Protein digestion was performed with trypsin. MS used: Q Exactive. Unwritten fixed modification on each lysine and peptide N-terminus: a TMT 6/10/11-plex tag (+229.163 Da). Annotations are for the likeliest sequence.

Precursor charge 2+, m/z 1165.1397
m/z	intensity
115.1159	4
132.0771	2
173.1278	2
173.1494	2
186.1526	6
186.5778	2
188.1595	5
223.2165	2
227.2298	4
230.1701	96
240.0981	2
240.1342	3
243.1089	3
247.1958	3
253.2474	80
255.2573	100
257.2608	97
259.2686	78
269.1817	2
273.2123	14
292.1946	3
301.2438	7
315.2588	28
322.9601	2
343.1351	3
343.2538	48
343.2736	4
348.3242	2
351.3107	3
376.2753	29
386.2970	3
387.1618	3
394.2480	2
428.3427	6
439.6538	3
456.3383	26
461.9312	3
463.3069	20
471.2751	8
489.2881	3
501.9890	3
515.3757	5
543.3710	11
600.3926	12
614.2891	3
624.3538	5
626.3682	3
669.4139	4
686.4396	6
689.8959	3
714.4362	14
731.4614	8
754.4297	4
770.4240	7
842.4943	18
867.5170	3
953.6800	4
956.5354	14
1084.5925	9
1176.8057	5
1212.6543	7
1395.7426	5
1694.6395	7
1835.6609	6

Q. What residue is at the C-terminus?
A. It is lysine (K).

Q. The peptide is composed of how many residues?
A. Peptide length = 17 residues.

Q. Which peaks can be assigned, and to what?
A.
y1+ 376.2753
y2+ 463.3069
y5+ 754.4297
y6+ 867.5170
b1+ 343.2538
b2+ 456.3383
b3+ 543.3710
b4+ 600.3926
b5+ 714.4362
b6+ 842.4943
b7+ 956.5354
b8+ 1084.5925
b9+ 1212.6543
a1+ 315.2588
a2+ 428.3427
a3+ 515.3757
a5+ 686.4396
internal-SGNQ 387.1618
whole tag 230.1701

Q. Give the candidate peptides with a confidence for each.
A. LLSGNQNQQSYLSGFSK, probability 99%

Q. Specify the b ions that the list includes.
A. b1, b2, b3, b4, b5, b6, b7, b8 and b9.

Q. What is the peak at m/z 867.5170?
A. m/z 867.5170 represents y6+, namely the last 6 residues (LSGFSK), charge 1+.

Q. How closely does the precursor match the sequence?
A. The calculated value is m/z 1165.1313, and the resulting error is +7.2 ppm.

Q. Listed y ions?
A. y1, y2, y5 and y6.